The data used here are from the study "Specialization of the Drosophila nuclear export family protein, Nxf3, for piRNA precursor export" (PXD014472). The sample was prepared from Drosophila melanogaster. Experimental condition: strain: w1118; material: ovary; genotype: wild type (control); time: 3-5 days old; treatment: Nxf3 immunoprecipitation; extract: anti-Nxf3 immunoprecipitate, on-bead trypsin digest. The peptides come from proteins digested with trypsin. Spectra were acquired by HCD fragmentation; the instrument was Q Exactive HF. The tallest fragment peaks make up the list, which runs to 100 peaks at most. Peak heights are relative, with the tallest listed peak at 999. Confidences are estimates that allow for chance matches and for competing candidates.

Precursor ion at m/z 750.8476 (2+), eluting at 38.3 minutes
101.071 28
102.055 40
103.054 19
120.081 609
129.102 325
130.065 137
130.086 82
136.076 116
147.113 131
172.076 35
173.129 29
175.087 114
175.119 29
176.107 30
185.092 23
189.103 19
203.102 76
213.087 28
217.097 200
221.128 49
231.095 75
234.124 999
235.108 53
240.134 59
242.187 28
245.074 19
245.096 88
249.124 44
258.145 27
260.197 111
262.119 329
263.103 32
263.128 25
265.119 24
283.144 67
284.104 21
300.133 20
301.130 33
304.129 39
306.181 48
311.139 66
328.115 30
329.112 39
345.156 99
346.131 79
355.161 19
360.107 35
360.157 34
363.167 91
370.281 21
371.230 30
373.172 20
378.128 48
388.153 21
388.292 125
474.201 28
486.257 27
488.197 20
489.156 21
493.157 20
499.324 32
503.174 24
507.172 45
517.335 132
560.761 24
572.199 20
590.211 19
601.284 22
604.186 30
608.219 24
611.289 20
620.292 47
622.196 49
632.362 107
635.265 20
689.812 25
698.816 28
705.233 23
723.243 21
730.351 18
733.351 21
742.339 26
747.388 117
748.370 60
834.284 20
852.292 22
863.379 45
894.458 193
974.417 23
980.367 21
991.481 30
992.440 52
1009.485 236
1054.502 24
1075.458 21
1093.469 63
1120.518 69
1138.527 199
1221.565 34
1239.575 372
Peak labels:
* 147.113 = y1 +K
* 260.197 = y2 +L
* 388.292 = y3 +K
* 517.335 = y4 +E
* 632.362 = y5 +D
* 747.388 = y6 +D
* 894.458 = y7 +F
* 1009.485 = y8 +D
* 1138.527 = y9 +E
* 1239.575 = y10 +T
* 620.292 = y10(2+)
* 262.119 = b2 +NF
* 363.167 = b3 +T
* 129.102 = y1-H2O
* 130.086 = y1-NH3
* 242.187 = y2-H2O
* 370.281 = y3-H2O
* 499.324 = y4-H2O
* 991.481 = y8-H2O
* 1120.518 = y9-H2O
* 560.761 = y9-H2O(2+)
* 1221.565 = y10-H2O
* 611.289 = y10-H2O(2+)
* 345.156 = b3-H2O
* 474.201 = b4-H2O
* 590.211 = b5-NH3
* 234.124 = a2
* 742.339 = precursor-NH3(2+)
* 203.102 = internal TE-CO
* 213.087 = internal TE-H2O
* 221.128 = internal FT-CO
* 231.095 = internal TE
* 235.108 = internal DF-CO
* 240.134 = internal EK-H2O
* 249.124 = internal FT
* 258.145 = internal EK
* 263.103 = internal DF
* 355.161 = internal DEK-H2O
* 371.230 = internal EKL
* 373.172 = internal DEK
* 378.128 = internal DFD
* 486.257 = internal DEKL
* 488.197 = internal DDEK
* 493.157 = internal DFDD
* 507.172 = internal EDFD
* 102.055 = imm E
* 120.081 = imm F
ID: NFTEDFDDEKLK
Confidence in the match: 99%
Elemental formula: C66H97N15O25; Calculated monoisotopic mass: 1499.6780 Da; Error: +1.8 ppm; Cleavages seen: 10 of 11; Protein: Polyadenylate-binding protein (pAbp, P21187); Species: Drosophila melanogaster; Residues the ladder does not order: N1-F2